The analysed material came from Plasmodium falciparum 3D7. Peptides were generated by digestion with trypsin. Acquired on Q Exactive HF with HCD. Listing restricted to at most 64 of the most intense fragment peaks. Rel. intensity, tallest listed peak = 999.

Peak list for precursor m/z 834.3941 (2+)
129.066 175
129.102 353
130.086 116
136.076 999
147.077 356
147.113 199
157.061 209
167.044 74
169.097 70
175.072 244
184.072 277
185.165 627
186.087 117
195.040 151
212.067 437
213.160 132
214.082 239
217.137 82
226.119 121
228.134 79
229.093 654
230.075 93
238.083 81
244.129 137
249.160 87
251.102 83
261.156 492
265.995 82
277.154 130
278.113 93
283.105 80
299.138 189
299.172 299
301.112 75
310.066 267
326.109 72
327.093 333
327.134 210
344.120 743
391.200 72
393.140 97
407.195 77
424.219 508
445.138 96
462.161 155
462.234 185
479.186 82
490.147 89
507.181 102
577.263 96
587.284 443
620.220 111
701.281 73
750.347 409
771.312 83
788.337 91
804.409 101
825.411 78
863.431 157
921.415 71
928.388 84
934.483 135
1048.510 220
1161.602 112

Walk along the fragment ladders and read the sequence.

Precursor m/z 834.3941 at 2+ works out to 1666.774 Da neutral mass.

Start at 19.018 (water plus a proton) and follow the y series from the C-terminus:
y1 147.113: +128.095 = K
y2 261.156: +114.043 = N
y3 424.219: +163.063 = Y
y4 587.284: +163.065 = Y
y5 750.347: +163.063 = Y
y6 863.431: +113.084 = L/I
y8 1048.510: +185.079 = maybe A + N, or G + Q; order not shown
y9 1161.602: +113.092 = L/I
Last y -> MH+ (whole peptide): 506.18 = an unassigned stretch

Series: b; read from: N-terminus; start: a proton (1.007):
b2 229.093: +228.086 = maybe M + P, or N + N; order not shown
b3 344.120: +115.027 = D
b4 507.181: +163.061 = Y

Sequence with mass gaps: <gap 228.086>DYL<gap 185.079>LYYYNK. Read L as L or I.

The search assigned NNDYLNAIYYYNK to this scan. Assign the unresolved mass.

228.086: NN, 228.086 by calculation
185.079: NA, 185.080 by calculation
Total: 1666.763 Da calculated, 1666.774 Da from the precursor.

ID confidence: high, 90%
Ion assignments:
  129.102 y1-18
  130.086 y1-17
  136.076 immonium Y
  147.113 y1
  186.087 int. NA
  212.067 b2-17
  228.134 int. LN
  229.093 b2
  230.075 int. ND
  244.129 y2-17
  249.160 int. YL-28
  261.156 y2
  277.154 int. YL
  278.113 int. YN
  299.138 int. YY-28
  299.172 int. LNA
  326.109 b3-18
  327.093 b3-17
  327.134 int. YY
  344.120 b3
  391.200 int. YLN
  393.140 int. NDY
  407.195 y3-17
  424.219 y3
  462.234 int. YLNA
  479.186 a4
  507.181 b4
  587.284 y4
  750.347 y5
  863.431 y6
  1048.510 y8
  1161.602 y9